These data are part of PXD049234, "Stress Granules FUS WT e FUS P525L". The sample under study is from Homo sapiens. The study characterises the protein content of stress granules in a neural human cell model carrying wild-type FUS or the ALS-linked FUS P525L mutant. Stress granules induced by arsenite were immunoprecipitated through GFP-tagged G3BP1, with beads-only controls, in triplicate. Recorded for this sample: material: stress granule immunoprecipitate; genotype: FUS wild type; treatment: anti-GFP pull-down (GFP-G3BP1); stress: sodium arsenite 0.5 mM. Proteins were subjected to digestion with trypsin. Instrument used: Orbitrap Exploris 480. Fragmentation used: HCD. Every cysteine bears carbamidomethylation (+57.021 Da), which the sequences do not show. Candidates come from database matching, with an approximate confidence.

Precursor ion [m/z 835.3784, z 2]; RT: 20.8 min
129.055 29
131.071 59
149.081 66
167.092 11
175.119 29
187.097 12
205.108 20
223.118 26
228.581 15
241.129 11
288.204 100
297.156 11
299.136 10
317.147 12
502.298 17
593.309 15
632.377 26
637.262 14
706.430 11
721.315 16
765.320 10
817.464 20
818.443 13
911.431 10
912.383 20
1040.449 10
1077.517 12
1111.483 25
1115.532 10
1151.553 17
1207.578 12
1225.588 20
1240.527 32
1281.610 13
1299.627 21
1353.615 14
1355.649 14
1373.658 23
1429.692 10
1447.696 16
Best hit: TSQIEAQFQSDCQK
ID confidence: near certain
PTMs: only the fixed ones
Molecular formula: C68H108N20O27S
Theoretical neutral mass: 1668.7413 Da
Share of listed intensity explained: 18%
Cleavages seen: 7 of 13
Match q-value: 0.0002
Observed mass: 1668.742 Da
Residues whose order the peaks leave open: T1-Q3, S10-K14
Peak assignments: 299.14 -> b3-H2O; 317.15 -> b3; 637.26 -> y5; 765.32 -> y6; 912.38 -> y7; 1040.45 -> y8; 1111.48 -> y9; 1240.53 -> y10; 1353.62 -> y11